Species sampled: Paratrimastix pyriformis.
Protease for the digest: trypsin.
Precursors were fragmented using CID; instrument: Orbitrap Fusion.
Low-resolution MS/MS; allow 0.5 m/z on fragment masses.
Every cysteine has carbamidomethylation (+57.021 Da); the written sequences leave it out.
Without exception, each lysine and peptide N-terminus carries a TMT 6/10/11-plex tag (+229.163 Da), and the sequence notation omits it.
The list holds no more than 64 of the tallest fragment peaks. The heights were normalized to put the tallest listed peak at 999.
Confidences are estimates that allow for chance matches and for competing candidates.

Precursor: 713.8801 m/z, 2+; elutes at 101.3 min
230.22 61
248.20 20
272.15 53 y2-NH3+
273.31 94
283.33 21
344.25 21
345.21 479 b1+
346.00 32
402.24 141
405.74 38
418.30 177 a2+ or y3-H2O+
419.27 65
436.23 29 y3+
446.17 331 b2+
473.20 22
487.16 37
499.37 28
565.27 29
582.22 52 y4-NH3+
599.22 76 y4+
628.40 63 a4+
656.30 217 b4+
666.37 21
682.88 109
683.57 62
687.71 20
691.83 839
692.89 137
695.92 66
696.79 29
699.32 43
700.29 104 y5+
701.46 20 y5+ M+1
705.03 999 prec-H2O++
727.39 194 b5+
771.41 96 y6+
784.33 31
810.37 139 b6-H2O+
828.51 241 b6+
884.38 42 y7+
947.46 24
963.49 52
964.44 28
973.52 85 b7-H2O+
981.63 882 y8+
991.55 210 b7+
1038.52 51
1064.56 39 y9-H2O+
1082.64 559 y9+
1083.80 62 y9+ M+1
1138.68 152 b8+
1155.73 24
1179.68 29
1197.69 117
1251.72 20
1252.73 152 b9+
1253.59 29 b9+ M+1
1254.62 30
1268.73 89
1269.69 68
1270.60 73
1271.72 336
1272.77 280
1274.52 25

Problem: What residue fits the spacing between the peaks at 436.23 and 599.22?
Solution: The residue mass of tyrosine (Y) is 163.06, which matches the gap of 162.99.

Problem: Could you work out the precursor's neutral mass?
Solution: That works out to 1425.746 Da: (m/z − 1.00728) × 2.

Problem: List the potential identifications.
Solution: DTPLATYFNR
Confidence in the match: 99%